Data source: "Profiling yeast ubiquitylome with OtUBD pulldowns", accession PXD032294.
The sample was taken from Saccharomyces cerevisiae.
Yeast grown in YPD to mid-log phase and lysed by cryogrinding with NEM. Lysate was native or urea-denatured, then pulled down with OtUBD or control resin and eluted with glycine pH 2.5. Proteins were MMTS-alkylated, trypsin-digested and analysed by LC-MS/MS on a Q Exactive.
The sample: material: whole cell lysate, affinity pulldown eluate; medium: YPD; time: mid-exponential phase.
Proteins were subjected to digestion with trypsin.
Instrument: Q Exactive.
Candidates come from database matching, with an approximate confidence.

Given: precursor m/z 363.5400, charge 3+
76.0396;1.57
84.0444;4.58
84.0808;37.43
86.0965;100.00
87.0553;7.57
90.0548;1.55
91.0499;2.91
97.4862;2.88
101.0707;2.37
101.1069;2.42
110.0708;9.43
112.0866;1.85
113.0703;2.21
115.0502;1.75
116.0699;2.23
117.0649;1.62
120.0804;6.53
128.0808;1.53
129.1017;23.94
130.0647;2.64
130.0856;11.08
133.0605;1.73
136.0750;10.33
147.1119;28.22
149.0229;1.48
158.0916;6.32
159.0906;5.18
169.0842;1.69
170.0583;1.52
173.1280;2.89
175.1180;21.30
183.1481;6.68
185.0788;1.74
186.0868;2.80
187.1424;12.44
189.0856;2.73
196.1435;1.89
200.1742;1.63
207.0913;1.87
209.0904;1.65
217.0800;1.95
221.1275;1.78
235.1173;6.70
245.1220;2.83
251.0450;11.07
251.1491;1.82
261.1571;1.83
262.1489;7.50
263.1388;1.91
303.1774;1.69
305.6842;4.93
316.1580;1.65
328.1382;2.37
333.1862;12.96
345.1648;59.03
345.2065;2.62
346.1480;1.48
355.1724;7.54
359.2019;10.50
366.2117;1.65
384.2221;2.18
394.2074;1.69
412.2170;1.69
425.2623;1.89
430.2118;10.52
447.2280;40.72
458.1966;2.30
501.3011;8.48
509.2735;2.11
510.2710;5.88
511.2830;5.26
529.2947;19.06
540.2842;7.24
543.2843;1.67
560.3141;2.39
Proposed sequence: KVSDVLNASR
Confidence in the match: 99%
Alternative assignments: -
Mass error: -0.4 ppm; Intensity explained: 47%; Bonds covered: 5 of 9; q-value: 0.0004; Protein match: ATP synthase subunit 4, mitochondrial (ATP4, P05626); Position in protein: 122-131; Species: Saccharomyces cerevisiae; Observed mass: 1087.598 Da; Residues whose order the peaks leave open: K1-V5
Peak identities: {"86.0965": "L/I immonium", "447.2280": "y4", "84.0808": "K-NH3 immonium", "175.1180": "y1", "529.2947": "b5", "333.1862": "y3", "501.3011": "a5", "87.0553": "N immonium", "262.1489": "y2", "158.0916": "y1-NH3", "511.2830": "b5-H2O", "245.1220": "y2-NH3", "101.1069": "a1", "560.3141": "y5", "112.0866": "R-NH3 immonium", "412.2170": "b4-H2O", "543.2843": "y5-NH3", "316.1580": "y3-NH3", "200.1742": "a2"}